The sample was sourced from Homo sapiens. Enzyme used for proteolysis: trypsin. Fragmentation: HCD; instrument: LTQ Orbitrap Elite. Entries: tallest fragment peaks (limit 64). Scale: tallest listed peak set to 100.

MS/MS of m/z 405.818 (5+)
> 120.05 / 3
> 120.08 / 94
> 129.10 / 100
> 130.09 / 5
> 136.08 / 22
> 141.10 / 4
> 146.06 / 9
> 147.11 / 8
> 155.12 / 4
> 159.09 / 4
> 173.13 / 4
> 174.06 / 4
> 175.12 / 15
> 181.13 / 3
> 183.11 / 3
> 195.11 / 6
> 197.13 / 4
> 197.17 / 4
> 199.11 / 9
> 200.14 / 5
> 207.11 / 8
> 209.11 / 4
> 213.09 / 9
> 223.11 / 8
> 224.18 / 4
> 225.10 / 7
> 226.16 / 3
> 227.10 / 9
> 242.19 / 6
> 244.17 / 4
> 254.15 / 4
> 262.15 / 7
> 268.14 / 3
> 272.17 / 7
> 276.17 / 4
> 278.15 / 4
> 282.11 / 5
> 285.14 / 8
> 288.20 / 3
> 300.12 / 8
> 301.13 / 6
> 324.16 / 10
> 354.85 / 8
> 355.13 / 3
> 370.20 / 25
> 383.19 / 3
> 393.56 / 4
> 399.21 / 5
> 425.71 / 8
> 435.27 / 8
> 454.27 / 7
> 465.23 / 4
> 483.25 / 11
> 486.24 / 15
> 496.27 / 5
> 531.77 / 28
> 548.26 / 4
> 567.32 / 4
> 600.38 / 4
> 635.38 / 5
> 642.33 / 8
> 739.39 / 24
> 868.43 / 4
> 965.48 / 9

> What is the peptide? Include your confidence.
KLPDSFFKPPEPK[Formyl]SHSR [90%]

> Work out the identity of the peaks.
mz,ion
120.08,imm(F)
531.77,y9^2
370.20,y6^2
739.39,y6
486.24,y4
175.12,y1
483.25,y8^2
324.16,int(PPE)
213.09,int(PD)
199.11,int(PE-CO)
227.10,int(PE)
965.48,y8
354.85,y9^3
300.12,int(PDS)
642.33,y5
425.71,y7-H2O^2
262.15,y2
225.10,int(SH)
454.27,b4
242.19,b2
195.11,int(PP)
399.21,y3
282.11,int(PDS-H2O)
276.17,int(FK)
254.15,int(PK[Formyl])
868.43,y7
224.18,b2-H2O
383.19,int(EPK[Formyl])
226.16,int(KP)

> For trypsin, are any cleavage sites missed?
Yes; the enzyme missed 1, after K1.

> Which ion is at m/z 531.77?
The annotation at m/z 531.77 is y9^2, which stands for the last 9 residues (PPEPKSHSR), charge 2+.

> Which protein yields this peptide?
Transcriptional coactivator YAP1 (YAP1, P46937), residues 90 to 106.

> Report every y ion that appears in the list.
y1, y2, y3, y4, y5, y6, y7, y8 and y9.